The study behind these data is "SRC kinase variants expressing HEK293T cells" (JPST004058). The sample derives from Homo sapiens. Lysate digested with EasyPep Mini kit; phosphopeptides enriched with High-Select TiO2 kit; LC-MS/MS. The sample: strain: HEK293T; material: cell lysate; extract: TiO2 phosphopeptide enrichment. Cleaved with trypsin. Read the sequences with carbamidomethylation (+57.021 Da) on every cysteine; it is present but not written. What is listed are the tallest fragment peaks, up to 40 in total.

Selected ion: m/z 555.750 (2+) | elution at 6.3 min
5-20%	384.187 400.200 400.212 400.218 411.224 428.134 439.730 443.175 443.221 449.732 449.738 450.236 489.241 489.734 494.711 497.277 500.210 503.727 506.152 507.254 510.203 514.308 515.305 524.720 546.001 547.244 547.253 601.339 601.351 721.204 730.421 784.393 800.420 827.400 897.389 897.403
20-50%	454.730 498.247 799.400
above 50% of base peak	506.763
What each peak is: y4 (514.308), y5 +S (601.339), y7 +S(ph)E (897.389), y4-NH3 (497.277), y7-H3PO4 (799.400), y7-H3PO4^2 (400.212), y8-H3PO4^2 (449.738), prec-H3PO4^2 (506.763), prec-NH3^2 (547.244)
Interpretation: NVS(ph)ESPNRK, probability 80% or NVSES(ph)PNRK, probability 20%
Protein: Peptidyl-prolyl cis-trans isomerase G (PPIG, Q13427)
Observed mass: 1109.485 Da